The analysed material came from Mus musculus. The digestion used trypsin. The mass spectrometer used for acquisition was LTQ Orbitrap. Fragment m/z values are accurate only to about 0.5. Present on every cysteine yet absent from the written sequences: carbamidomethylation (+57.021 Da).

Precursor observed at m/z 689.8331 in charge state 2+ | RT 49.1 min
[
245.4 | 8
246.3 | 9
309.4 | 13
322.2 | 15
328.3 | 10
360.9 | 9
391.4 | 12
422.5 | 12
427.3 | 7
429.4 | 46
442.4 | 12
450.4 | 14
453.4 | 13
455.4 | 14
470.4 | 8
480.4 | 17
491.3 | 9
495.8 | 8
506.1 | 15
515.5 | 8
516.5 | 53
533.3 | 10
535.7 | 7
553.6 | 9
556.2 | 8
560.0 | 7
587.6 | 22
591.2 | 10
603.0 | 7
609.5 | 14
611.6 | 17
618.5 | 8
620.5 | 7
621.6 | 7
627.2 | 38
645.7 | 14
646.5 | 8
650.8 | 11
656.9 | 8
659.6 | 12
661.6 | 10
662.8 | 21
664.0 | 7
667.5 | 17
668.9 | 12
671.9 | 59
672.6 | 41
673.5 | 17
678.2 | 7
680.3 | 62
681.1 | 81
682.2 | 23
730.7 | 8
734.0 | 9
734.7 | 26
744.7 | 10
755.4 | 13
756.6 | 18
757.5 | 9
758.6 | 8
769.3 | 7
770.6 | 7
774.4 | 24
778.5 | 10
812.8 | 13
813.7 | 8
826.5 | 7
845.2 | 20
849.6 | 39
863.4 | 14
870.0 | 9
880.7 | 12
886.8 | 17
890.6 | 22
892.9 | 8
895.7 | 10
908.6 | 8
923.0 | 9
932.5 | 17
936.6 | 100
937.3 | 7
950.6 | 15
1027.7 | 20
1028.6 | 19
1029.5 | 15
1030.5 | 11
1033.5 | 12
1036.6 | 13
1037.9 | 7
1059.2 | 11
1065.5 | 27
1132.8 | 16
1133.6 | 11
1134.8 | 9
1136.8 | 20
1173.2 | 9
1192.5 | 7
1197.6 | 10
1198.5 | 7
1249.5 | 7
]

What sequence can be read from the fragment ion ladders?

The precursor appears at m/z 689.8331 with charge 2+; its neutral mass is 1377.652 Da.

Starting from water plus a proton (19.018), the y series reads from the C-terminus:
y? 328.3: +309.3 = a gap, left open
y? 429.4: +101.1 = T
y? 516.5: +87.1 = S
y? 587.6: +71.1 = A
y? 734.7: +147.1 = F
y? 849.6: +114.9 = D
y? 936.6: +87.0 = S
y? 1065.5: +128.9 = E
y? 1136.8: +71.3 = A
MH+ - last y ion: 241.9 = a gap that fits E + L/I, or K/Q + N (order open)

The b series is read from the N-terminus and starts from a proton (1.007):
b? 863.4: +862.4 = a gap, left open
b? 950.6: +87.2 = S
Remaining mass between the last b ion and MH+ - H2O: 410.0 = a gap, left open

Sequence with mass gaps: <241.9>AESDFAST<309.3>.

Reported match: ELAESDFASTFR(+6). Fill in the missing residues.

241.9: EL, 242.127 by calculation
309.3: FR(+6), 309.190 by calculation
The peptide's calculated mass is 1377.651 Da.

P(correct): 99%
Matched peaks:
- 328.3: y(2)
- 429.4: y(3)
- 516.5: y(4)
- 587.6: y(5)
- 734.7: y(6)
- 849.6: y(7)
- 936.6: y(8)
- 1065.5: y(9)
- 1136.8: y(10)
- 863.4: b(8)
- 950.6: b(9)
- 560.0: y(10)-H2O 2+
- 932.5: b(9)-H2O
- 681.1: precursor-H2O 2+